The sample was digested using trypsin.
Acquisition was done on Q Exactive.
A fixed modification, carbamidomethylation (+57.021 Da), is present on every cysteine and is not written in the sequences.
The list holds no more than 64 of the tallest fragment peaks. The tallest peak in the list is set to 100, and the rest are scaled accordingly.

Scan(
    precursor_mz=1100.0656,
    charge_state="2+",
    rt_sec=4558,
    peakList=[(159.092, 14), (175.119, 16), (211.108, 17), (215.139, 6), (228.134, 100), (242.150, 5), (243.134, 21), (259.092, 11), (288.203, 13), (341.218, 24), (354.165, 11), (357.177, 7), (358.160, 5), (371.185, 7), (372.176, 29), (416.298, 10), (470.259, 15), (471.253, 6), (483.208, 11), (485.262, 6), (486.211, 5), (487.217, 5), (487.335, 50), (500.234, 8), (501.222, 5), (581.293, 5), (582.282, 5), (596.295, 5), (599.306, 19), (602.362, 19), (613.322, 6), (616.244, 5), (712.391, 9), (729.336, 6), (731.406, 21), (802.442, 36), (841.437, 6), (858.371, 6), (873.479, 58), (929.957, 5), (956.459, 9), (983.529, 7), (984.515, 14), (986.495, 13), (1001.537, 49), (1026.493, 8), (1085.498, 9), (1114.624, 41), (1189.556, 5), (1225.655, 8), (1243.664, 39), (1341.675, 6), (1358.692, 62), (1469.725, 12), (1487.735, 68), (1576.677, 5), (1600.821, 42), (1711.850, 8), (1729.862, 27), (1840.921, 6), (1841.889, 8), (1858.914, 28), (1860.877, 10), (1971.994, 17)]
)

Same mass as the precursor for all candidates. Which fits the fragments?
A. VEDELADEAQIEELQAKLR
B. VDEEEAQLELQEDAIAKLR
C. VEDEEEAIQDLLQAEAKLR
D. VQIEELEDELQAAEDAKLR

D, VQIEELEDELQAAEDAKLR.

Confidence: 0.99
Fragment annotation: {"175.119": "y1", "211.108": "b2-NH3", "215.139": "internal IE-CO", "228.134": "b2", "242.150": "internal QI", "243.134": "internal IE", "259.092": "internal EE", "288.203": "y2", "341.218": "b3", "354.165": "internal IEE-H2O", "358.160": "internal LED", "372.176": "internal IEE", "416.298": "y3", "470.259": "b4", "485.262": "internal IEEL", "487.335": "y4", "500.234": "internal QIEE", "501.222": "internal EELE", "581.293": "b5-H2O", "582.282": "b5-NH3", "599.306": "b5", "602.362": "y5", "712.391": "b6", "731.406": "y6", "802.442": "y7", "841.437": "b7", "873.479": "y8", "929.957": "y16++", "956.459": "b8", "983.529": "y9-H2O", "984.515": "y9-NH3", "986.495": "y17++", "1001.537": "y9", "1085.498": "b9", "1114.624": "y10", "1225.655": "y11-H2O", "1243.664": "y11", "1341.675": "y12-NH3", "1358.692": "y12", "1469.725": "y13-H2O", "1487.735": "y13", "1600.821": "y14", "1711.850": "y15-H2O", "1729.862": "y15", "1841.889": "y16-NH3", "1858.914": "y16", "1971.994": "y17"}